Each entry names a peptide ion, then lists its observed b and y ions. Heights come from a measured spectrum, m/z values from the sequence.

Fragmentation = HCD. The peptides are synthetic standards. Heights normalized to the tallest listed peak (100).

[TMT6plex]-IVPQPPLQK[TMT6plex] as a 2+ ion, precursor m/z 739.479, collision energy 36
343.25 69 b1
357.74 2 y4²⁺
376.28 12 y1
406.27 30 y5²⁺
442.32 74 b2
504.33 9 y2
518.82 2 y7²⁺
539.38 2 b3
568.36 3 y8²⁺
617.42 3 y3
667.43 22 b4
714.47 14 y4
811.52 100 y5
939.58 3 y6
974.62 1 b7
1036.64 53 y7
1135.70 12 y8

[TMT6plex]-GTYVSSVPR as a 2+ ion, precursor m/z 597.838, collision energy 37
175.12 91 y1
272.17 32 y2
388.24 15 b2
458.27 8 y4
545.30 18 y5
551.30 67 b3
644.37 18 y6
650.37 34 b4
737.40 41 b5
807.44 27 y7
824.44 100 b6
908.48 15 y8
923.50 32 b7

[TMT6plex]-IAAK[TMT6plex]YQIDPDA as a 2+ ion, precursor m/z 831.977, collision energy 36
205.08 2 y2
302.13 12 y3
343.25 14 b1
414.29 8 b2
417.16 3 y4
485.33 5 b3
503.33 9 b5²⁺
567.36 38 b6²⁺
623.90 10 b7²⁺
681.41 100 b8²⁺
787.45 9 b10²⁺
842.59 3 b4
1005.65 1 b5
1133.71 4 b6
1320.70 2 y10
1361.82 3 b8

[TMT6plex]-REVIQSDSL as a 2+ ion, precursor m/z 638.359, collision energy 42
132.10 24 y1
219.13 34 y2
334.16 1 y3
364.24 18 b4²⁺
386.27 12 b1
428.27 43 b5²⁺
471.78 14 b6²⁺
515.31 12 b2
529.30 100 b7²⁺
572.81 8 b8²⁺
614.38 15 b3
727.47 13 b4
855.52 6 b5
942.56 2 b6
1057.58 10 b7

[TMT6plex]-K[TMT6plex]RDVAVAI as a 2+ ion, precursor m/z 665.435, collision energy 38
132.10 10 y1
203.14 15 y2
472.31 2 y5
479.32 22 b4²⁺
514.83 80 b5²⁺
564.37 100 b6²⁺
587.43 6 b1
599.89 74 b7²⁺
743.44 6 y7
1028.66 7 b5
1127.73 4 b6

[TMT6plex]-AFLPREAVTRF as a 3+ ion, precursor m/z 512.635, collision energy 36
166.09 13 y1
301.21 24 b1
322.19 4 y2
407.76 16 b5²⁺
423.24 12 y3
448.28 100 b2
472.28 12 b6²⁺
488.27 9 y8²⁺
507.80 28 b7²⁺
522.30 15 y4
544.81 13 y9²⁺
557.33 39 b8²⁺
561.36 86 b3
593.34 32 y5
607.86 30 b9²⁺
618.35 26 y10²⁺
722.38 35 y6
975.54 1 y8
1014.59 1 b7

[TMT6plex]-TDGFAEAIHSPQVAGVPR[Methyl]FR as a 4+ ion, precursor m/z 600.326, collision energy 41
175.12 21 y1
295.18 3 y4²⁺
322.19 5 y2
331.22 5 b1
344.72 1 y5²⁺
373.23 3 y6²⁺
380.89 2 y10³⁺
408.75 4 y7²⁺
446.24 26 b2
455.59 5 y12³⁺
458.28 7 y8²⁺
503.27 30 b3
522.31 11 y9²⁺
570.84 100 y10²⁺
586.30 3 b9²⁺
589.36 11 y4
614.35 63 y11²⁺
629.82 4 b10²⁺
650.33 57 b4
682.88 21 y12²⁺
688.43 1 y5
721.37 49 b5
739.42 5 y13²⁺
745.45 9 y6
774.94 4 y14²⁺
816.48 10 y7
850.41 67 b6
874.98 1 y16²⁺
915.55 5 y8
921.45 51 b7
1034.54 14 b8
1043.61 2 y9
1140.66 6 y10
1227.70 2 y11

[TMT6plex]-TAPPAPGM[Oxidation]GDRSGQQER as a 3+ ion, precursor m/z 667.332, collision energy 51
175.12 39 y1
304.16 4 y2
331.22 44 b1
402.26 100 b2
430.72 11 y7²⁺
432.22 3 y3
488.23 2 y8²⁺
499.31 7 b3
516.74 4 y9²⁺
560.28 2 y4
617.30 12 y5
667.40 5 b5
704.33 19 y6
860.43 3 y7